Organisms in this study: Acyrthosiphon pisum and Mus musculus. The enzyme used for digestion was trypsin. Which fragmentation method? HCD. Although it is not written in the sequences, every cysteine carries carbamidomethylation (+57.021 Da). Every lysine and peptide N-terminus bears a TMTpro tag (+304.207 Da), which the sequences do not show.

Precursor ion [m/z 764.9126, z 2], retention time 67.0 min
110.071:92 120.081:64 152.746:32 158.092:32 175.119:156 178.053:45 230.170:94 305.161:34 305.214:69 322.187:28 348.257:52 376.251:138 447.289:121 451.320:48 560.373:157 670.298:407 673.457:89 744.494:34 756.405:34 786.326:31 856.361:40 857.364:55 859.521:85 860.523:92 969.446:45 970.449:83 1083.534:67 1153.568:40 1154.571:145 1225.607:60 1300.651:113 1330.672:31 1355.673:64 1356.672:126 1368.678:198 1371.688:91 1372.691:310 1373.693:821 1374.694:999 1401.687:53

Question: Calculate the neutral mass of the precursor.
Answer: 1527.811 Da, obtained as 2 × (m/z − 1.00728).

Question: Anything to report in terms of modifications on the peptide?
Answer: No, none.

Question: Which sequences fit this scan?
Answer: AAIIADCSTFR
Confidence: very high

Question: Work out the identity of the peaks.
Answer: y1 +R (175.119), y2 +F (322.187), y5 +CST (670.298), y7 +AD (856.361), y8 +I (969.446), y10 +AI (1153.568), b1 +A (376.251), b2 +A (447.289), b3 +I (560.373), b4 +I (673.457), b5 +A (744.494), b6 +D (859.521), y1-NH3 (158.092), y2-NH3 (305.161), a1 (348.257), F immonium (120.081), cleaved tag (305.214), b6 iso1 (860.523)

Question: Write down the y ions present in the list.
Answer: y1, y2, y5, y7, y8 and y10.

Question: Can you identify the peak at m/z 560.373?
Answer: The peak at m/z 560.373 belongs to b3, i.e. the first 3 residues (AAI), charge 1+.

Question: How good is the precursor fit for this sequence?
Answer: Calculated m/z 764.9093 implies an error of +4.3 ppm.